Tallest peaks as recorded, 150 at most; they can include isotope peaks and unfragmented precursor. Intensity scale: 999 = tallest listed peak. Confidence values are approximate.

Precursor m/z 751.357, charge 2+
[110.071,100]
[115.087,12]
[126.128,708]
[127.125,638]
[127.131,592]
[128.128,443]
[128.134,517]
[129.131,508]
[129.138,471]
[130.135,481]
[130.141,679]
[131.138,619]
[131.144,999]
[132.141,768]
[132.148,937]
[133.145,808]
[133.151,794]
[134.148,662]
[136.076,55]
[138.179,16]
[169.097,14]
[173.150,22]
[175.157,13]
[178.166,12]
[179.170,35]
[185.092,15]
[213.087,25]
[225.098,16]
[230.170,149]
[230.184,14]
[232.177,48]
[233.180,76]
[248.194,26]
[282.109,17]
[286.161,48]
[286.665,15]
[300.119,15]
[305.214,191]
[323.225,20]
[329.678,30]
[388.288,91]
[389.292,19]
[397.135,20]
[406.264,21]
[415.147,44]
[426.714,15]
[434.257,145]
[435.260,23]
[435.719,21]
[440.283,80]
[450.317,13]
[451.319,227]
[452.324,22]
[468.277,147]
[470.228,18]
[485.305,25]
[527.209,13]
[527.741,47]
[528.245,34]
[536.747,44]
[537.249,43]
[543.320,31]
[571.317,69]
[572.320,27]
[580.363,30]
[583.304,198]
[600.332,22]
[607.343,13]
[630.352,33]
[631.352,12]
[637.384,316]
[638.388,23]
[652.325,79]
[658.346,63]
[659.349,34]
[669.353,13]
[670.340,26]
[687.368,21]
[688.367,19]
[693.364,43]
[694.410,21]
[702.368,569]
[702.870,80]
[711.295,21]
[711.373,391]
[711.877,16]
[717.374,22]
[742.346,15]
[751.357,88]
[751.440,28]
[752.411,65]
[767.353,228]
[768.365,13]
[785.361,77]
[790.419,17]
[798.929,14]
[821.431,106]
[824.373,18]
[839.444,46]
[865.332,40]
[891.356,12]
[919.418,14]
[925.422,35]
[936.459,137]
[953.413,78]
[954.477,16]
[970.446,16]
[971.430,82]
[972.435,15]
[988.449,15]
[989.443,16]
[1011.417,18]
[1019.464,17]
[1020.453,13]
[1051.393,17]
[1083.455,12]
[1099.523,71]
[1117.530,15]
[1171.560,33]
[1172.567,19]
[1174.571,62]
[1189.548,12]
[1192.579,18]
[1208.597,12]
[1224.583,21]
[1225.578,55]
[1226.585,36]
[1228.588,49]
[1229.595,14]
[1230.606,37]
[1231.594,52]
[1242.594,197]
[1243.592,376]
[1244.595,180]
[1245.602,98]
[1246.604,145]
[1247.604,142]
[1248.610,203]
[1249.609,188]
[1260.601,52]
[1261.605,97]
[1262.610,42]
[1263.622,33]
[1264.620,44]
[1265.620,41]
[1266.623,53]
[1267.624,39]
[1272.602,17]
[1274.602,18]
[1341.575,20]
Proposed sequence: [+304.2071]-YDS[+79.9663]DGEK[+304.2071] (0.99)
Modified residues: a TMTpro tag on the N-terminus, phosphorylation on S3 and a TMTpro tag on K7
Formula: C49[13C]14H99N10[15N]4O25P
Calculated monoisotopic mass: 1500.6995 Da
Matched intensity: 72%
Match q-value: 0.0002
Taxon: Homo sapiens
Order not fixed by the main ion series: S3-D4
Peak labels: 131.144 = reporter, 132.148 = reporter, 133.145 = reporter, 133.151 = reporter, 132.141 = reporter, 126.128 = reporter, 130.141 = reporter, 134.148 = reporter, 127.125 = reporter, 131.138 = reporter, 127.131 = reporter, 702.368 = parent-H3PO4²⁺, 128.134 = reporter, 129.131 = reporter, 130.135 = reporter, 129.138 = reporter, 128.128 = reporter, 637.384 = y3, 767.353 = b4-H3PO4, 451.319 = y1, 583.304 = b2, 305.214 = intact tag, 468.277 = b1, 936.459 = y6-H3PO4, 821.431 = y5-H3PO4, 751.357 = parent²⁺, 702.870 = parent-H3PO4²⁺ 13C, 440.283 = a1, 652.325 = b3-H3PO4, 953.413 = b6-H3PO4, 136.076 = immonium Y, 865.332 = b4, 580.363 = y2, 638.388 = y3 13C, 452.324 = y1 13C, 824.373 = b5-H3PO4, 1051.393 = b6, 742.346 = parent-H2O²⁺, 919.418 = y5

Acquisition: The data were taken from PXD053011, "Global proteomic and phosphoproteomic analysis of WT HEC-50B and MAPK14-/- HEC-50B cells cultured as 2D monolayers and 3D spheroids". The sample under study is from Homo sapiens. Conditions of this sample: strain: HEC-50B; material: cells; time: 12 days culture; extract: phosphopeptides (Fe-NTA enrichment); mixed conditions: wild type and MAPK14 knockout, 2D monolayer and 3D spheroid; fraction: 1. The proteins had been digested by trypsin. The fragmentation method was HCD, and the measurements were made on Orbitrap Exploris 480.